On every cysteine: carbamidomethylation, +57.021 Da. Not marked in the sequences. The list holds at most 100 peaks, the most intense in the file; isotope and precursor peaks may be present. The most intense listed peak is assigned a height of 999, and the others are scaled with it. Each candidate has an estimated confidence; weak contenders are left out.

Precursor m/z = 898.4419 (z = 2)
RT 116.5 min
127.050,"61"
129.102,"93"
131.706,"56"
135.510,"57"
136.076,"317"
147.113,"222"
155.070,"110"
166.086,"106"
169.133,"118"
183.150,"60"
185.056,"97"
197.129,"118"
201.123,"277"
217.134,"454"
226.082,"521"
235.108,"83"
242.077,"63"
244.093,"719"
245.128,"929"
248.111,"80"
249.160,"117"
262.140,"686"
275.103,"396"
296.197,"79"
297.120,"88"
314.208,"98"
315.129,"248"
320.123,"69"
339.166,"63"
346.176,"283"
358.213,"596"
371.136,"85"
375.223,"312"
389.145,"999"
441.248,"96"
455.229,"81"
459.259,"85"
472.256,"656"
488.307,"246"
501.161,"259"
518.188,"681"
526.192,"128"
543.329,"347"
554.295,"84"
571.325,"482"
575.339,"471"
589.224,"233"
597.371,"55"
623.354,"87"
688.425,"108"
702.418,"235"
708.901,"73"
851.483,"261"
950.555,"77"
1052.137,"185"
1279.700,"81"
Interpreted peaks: 129.102 y1-18 | 136.076 imm Y | 147.113 y1 | 262.140 y2 | 275.103 b2 | 296.197 int LSL-18 | 297.120 int NEA-18 | 314.208 int LSL | 315.129 int NEA | 371.136 b3-18 | 375.223 y3 | 389.145 b3 | 488.307 y4 | 501.161 b4-17 | 518.188 b4 | 575.339 y5 | 589.224 b5 | 688.425 y6 | 851.483 y7 | 950.555 y8
Peptide candidates:
* [-17.0265]-QYNEAEQVYLSLLDK, high
Molecular formula: C81H122N18O28
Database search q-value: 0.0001
Protein match: 26S proteasome regulatory subunit RPN6 (RPN6, Q12377)
Neutral mass: 1794.869 Da

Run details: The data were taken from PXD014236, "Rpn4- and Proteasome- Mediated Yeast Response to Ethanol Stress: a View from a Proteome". This one is from Saccharomyces cerevisiae. Conditions of this sample: medium: YPD. The protease used was trypsin. Which instrument? Q Exactive HF.